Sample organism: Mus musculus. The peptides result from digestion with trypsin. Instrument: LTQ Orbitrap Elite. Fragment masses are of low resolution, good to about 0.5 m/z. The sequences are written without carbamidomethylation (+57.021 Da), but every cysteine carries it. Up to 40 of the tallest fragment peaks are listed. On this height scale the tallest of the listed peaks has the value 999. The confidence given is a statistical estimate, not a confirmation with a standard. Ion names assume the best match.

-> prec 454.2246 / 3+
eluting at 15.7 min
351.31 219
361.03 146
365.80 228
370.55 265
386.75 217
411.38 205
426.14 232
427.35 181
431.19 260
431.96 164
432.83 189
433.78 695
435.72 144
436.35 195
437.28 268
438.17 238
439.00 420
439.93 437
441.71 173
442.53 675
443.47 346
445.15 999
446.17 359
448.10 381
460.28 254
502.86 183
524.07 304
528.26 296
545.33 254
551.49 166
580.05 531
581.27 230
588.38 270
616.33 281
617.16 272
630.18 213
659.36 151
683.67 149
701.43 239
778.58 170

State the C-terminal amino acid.
Lysine, K.

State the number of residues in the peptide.
Length: 11 residues.

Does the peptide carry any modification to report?
Negative.

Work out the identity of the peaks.
386.75 -> b_6^2+; 616.33 -> y_10^2+; 659.36 -> b_5

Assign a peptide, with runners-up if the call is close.
EEEDRILEAEK
Posterior probability: 0.95
Also possible: -

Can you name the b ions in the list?
b5 and b6.